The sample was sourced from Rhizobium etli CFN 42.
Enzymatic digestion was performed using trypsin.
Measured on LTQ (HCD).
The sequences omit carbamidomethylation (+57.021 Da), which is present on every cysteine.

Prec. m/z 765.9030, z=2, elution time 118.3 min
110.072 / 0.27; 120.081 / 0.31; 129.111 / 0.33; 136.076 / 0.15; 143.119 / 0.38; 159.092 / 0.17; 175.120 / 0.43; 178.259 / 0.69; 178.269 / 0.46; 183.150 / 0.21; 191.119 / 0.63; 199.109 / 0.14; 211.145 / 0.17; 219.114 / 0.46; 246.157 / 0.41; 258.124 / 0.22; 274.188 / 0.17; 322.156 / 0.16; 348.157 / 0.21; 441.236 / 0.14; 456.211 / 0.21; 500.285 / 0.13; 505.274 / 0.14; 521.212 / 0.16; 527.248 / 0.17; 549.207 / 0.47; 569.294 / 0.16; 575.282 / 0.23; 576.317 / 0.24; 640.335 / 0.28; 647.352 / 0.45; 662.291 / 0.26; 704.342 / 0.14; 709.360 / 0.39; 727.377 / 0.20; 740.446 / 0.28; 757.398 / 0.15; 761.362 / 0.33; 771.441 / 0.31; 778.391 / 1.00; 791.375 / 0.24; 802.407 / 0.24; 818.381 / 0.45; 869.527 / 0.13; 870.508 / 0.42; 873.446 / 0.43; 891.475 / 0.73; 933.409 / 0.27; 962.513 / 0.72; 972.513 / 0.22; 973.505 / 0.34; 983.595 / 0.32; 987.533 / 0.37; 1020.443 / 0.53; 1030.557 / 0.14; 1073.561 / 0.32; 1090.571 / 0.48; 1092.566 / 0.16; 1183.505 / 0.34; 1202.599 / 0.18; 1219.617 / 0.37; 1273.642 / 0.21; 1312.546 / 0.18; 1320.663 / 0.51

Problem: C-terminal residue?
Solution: Arginine (R)

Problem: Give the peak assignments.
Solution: 175.120 y1 +R | 505.274 y5 | 576.317 y6 +A | 647.352 y7 +A | 778.391 y8 +M | 891.475 y9 +I | 962.513 y10 +A | 1090.571 y11 +Q | 1219.617 y12 +E | 1320.663 y13 +T | 709.360 y14^2+ +P | 211.145 b2 +LP | 441.236 b4 +TE | 569.294 b5 +Q | 640.335 b6 +A | 761.362 y8-NH3 | 1202.599 y12-NH3 | 183.150 a2 | 757.398 precursor-NH3^2+ | 456.211 internal PTEQ | 527.248 internal PTEQA

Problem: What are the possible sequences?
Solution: LPTEQAIMAASGVSR (confidence 0.99)
Further peaks fit a co-eluting peptide: AFEYSDGWVDDAR/2 at m/z 765.83, with 219.114 b2 | 246.157 y2 | 348.157 b3 | 575.282 y5 | 818.381 y7 | 933.409 y8 | 1020.443 y9 | 1183.505 y10 | 1312.546 y11